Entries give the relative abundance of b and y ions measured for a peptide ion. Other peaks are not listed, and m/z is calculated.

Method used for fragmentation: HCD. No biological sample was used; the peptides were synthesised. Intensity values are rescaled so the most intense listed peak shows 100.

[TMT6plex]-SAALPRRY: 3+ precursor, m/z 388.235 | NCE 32
182.081 = 2 <y1>
296.172 = 2 <y4++>
317.202 = 2 <b1>
338.182 = 2 <y2>
388.232 = 100 <y6++>
413.261 = 1 <b6++>
423.751 = 3 <y7++>
459.276 = 43 <b3>
494.283 = 1 <y3>
572.361 = 6 <b4>
591.336 = 2 <y4>

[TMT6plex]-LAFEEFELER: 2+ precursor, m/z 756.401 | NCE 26
175.119 = 100 <y1>
343.254 = 76 <b1>
414.291 = 38 <b2>
417.246 = 55 <y3>
561.360 = 14 <b3>
690.402 = 38 <b4>
693.357 = 48 <y5>
819.445 = 54 <b5>
822.399 = 42 <y6>
951.442 = 20 <y7>
966.513 = 30 <b6>
1095.556 = 85 <b7>
1098.510 = 52 <y8>
1169.547 = 87 <y9>
1208.640 = 22 <b8>
1337.683 = 73 <b9>

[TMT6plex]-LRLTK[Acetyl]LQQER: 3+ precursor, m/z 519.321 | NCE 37
175.119 = 100 <y1>
250.181 = 27 <b2++>
280.643 = 2 <y4++>
304.162 = 13 <y2>
306.723 = 2 <b3++>
337.185 = 3 <y5++>
343.254 = 12 <b1>
357.247 = 4 <b4++>
422.238 = 5 <y6++>
432.220 = 28 <y3>
442.300 = 37 <b5++>
498.842 = 49 <b6++>
499.355 = 25 <b2>
560.279 = 67 <y4>
562.871 = 96 <b7++>
607.354 = 6 <y9++>
626.901 = 51 <b8++>
673.363 = 61 <y5>
691.422 = 58 <b9++>
713.487 = 44 <b4>
843.468 = 19 <y6>
883.593 = 6 <b5>
944.516 = 12 <y7>
996.677 = 5 <b6>
1057.600 = 8 <y8>
1124.735 = 5 <b7>

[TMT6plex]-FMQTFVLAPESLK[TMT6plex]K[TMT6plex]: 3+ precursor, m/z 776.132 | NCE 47
376.276 = 61 <y1>
377.239 = 95 <b1>
423.812 = 2 <y3++>
467.328 = 10 <y4++>
508.279 = 71 <b2>
531.850 = 3 <y5++>
580.376 = 18 <y6++>
615.895 = 6 <y7++>
636.338 = 83 <b3>
733.534 = 14 <y2>
737.385 = 100 <b4>
846.618 = 4 <y3>
884.454 = 63 <b5>
933.650 = 10 <y4>
983.522 = 26 <b6>
1062.692 = 3 <y5>
1096.606 = 8 <b7>
1159.745 = 18 <y6>
1167.643 = 3 <b8>
1230.782 = 6 <y7>
1343.866 = 4 <y8>

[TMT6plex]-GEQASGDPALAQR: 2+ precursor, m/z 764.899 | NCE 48
175.119 = 54 <y1>
287.192 = 22 <b1>
303.178 = 8 <y2>
374.215 = 8 <y3>
416.234 = 38 <b2>
487.299 = 4 <y4>
544.293 = 32 <b3>
558.336 = 3 <y5>
615.330 = 17 <b4>
655.389 = 100 <y6>
702.362 = 7 <b5>
759.383 = 6 <b6>
874.410 = 41 <b7>
971.463 = 2 <b8>
1042.500 = 3 <b9>

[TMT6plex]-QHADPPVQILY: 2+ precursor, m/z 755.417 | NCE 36
182.081 = 1 <y1>
295.165 = 3 <y2>
358.229 = 6 <b1>
389.706 = 43 <b5++>
438.232 = 7 <b6++>
487.766 = 17 <b7++>
495.288 = 8 <b2>
551.796 = 17 <b8++>
566.325 = 9 <b3>
608.338 = 1 <b9++>
681.352 = 100 <b4>
778.405 = 8 <b5>
829.482 = 2 <y7>
974.526 = 8 <b7>
1102.584 = 4 <b8>

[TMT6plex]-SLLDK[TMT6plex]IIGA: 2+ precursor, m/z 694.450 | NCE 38
260.160 = 2 <y3>
317.202 = 29 <b1>
430.286 = 24 <b2>
508.331 = 64 <b5++>
543.370 = 16 <b3>
564.873 = 100 <b6++>
621.415 = 63 <b7++>
649.926 = 17 <b8++>
658.397 = 56 <b4>
730.502 = 32 <y5>
845.529 = 8 <y6>
958.613 = 7 <y7>
1071.698 = 5 <y8>

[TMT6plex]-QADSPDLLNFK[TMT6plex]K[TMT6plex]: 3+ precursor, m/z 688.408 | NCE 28
358.229 = 29 <b1>
367.270 = 5 <y2++>
376.276 = 20 <y1>
429.266 = 10 <b2>
440.805 = 13 <y3++>
497.826 = 25 <y4++>
544.293 = 65 <b3>
554.368 = 13 <y5++>
610.910 = 100 <y6++>
631.325 = 13 <b4>
668.424 = 2 <y7++>
716.950 = 14 <y8++>
733.534 = 9 <y2>
760.466 = 78 <y9++>
817.980 = 11 <y10++>
843.405 = 42 <b6>
853.498 = 26 <y11++>
880.602 = 4 <y3>
956.489 = 7 <b7>
994.645 = 8 <y4>
1069.573 = 4 <b8>
1183.616 = 2 <b9>

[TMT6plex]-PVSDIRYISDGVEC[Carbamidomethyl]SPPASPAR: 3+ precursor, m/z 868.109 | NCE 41
175.119 = 40 <y1>
343.209 = 20 <y3>
348.195 = 7 <y7++>
426.291 = 15 <b2>
430.241 = 12 <y4>
449.271 = 8 <b6++>
513.323 = 10 <b3>
598.331 = 22 <y6>
628.350 = 100 <b4>
688.375 = 36 <b10++>
695.383 = 65 <y7>
716.885 = 18 <b11++>
741.434 = 13 <b5>
766.420 = 17 <b12++>
782.416 = 21 <y8>
830.941 = 16 <b13++>
910.956 = 10 <b14++>
942.446 = 26 <y9>
954.472 = 10 <b15++>
987.989 = 45 <y18++>
1071.489 = 18 <y10>
1227.579 = 73 <y12>
1342.606 = 9 <y13>
1375.742 = 11 <b10>
1429.638 = 22 <y14>
1542.722 = 7 <y15>
1705.785 = 9 <y16>